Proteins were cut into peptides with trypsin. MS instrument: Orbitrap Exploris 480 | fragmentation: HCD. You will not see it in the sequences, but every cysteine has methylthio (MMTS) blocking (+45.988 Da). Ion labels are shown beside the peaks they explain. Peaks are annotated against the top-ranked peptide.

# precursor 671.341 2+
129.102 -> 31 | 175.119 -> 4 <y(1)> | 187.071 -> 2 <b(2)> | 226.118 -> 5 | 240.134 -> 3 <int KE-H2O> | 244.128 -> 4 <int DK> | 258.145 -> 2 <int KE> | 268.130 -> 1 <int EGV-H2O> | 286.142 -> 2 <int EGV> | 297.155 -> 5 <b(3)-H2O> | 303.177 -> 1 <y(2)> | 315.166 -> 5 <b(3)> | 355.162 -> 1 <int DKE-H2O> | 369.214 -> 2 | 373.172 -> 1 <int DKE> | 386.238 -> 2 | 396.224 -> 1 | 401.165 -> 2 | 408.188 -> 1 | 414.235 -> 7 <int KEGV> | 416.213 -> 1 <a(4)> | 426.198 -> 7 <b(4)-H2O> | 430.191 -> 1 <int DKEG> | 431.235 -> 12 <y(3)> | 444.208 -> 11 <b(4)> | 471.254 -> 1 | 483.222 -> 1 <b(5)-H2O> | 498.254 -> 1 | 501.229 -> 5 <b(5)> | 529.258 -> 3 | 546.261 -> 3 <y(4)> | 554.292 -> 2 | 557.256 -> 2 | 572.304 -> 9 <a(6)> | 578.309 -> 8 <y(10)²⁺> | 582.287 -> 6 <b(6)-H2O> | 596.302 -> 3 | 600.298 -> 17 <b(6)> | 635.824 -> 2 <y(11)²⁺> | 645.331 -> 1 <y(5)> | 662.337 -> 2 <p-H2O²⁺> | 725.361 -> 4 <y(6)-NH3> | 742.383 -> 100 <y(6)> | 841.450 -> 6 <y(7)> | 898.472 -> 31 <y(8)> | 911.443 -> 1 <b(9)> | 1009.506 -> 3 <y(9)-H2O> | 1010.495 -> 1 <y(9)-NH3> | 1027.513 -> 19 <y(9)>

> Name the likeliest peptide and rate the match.
ADKEGVPVDQQR
ID confidence: high, 99%
Runners-up: none

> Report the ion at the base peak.
Peak m/z 742.383 -> y(6): the last 6 residues (PVDQQR), charge 1+.